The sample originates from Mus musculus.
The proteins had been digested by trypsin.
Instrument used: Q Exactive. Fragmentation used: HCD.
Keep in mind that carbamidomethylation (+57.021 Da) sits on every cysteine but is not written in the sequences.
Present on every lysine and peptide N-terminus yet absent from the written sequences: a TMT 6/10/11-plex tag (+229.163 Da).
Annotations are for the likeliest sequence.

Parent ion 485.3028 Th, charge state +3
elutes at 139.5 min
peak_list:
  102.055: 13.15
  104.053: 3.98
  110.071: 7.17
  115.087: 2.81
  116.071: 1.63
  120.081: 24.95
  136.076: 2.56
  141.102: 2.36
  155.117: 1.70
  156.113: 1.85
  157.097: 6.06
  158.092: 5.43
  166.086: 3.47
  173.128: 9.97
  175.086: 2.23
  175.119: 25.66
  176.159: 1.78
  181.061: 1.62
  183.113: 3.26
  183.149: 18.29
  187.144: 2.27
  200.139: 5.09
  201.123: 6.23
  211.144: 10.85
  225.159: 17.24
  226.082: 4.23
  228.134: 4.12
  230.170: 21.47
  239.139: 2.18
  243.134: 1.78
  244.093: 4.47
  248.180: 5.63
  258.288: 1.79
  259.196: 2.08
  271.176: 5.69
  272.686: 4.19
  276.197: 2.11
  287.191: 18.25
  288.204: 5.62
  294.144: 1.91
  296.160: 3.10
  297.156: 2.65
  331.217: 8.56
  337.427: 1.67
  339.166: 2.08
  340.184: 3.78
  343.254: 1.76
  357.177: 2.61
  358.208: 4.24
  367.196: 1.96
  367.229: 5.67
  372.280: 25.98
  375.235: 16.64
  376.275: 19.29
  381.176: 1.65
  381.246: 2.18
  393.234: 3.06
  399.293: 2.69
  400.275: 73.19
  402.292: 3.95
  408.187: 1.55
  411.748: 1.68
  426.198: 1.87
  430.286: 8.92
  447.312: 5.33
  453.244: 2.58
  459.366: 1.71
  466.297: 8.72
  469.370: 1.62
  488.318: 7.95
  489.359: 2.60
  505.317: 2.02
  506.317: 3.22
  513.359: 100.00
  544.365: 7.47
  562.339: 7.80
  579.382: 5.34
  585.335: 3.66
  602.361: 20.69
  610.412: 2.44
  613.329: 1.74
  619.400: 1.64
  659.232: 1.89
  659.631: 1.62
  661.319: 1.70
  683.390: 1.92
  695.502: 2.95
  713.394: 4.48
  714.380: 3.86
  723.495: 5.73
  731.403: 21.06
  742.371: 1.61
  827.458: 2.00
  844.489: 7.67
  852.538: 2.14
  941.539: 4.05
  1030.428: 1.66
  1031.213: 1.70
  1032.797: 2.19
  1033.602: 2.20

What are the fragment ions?
* 102.06 = Imm-E
* 158.09 = y_1-NH3
* 173.13 = int. LS-CO
* 175.12 = y_1
* 183.11 = int. LS-H2O
* 183.15 = int. IP-CO
* 200.14 = int. NL-CO
* 201.12 = int. LS
* 211.14 = int. IP
* 226.08 = int. EN-H2O
* 228.13 = int. NL
* 230.17 = intact tag
* 243.13 = int. LE
* 244.09 = int. EN
* 259.20 = a_1
* 271.18 = y_2-NH3
* 287.19 = b_1
* 288.20 = y_2
* 339.17 = int. LEN-H2O
* 340.18 = int. PLE
* 357.18 = int. LEN
* 358.21 = y_3-NH3
* 372.28 = a_2
* 375.24 = y_3
* 400.28 = b_2
* 488.32 = y_4
* 513.36 = b_3
* 585.34 = y_5-NH3
* 602.36 = y_5
* 610.41 = b_4
* 695.50 = a_5
* 713.39 = y_6-H2O
* 714.38 = y_6-NH3
* 723.50 = b_5
* 731.40 = y_6
* 827.46 = y_7-NH3
* 844.49 = y_7
* 852.54 = b_6
* 941.54 = y_8

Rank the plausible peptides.
GIIPLENLSIR [secure, 99%]

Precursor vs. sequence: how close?
m/z (calc) = 485.3028; error = -0.1 ppm.

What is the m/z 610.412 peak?
m/z 610.412 is identified as b_4, representing the first 4 residues (GIIP), charge 1+.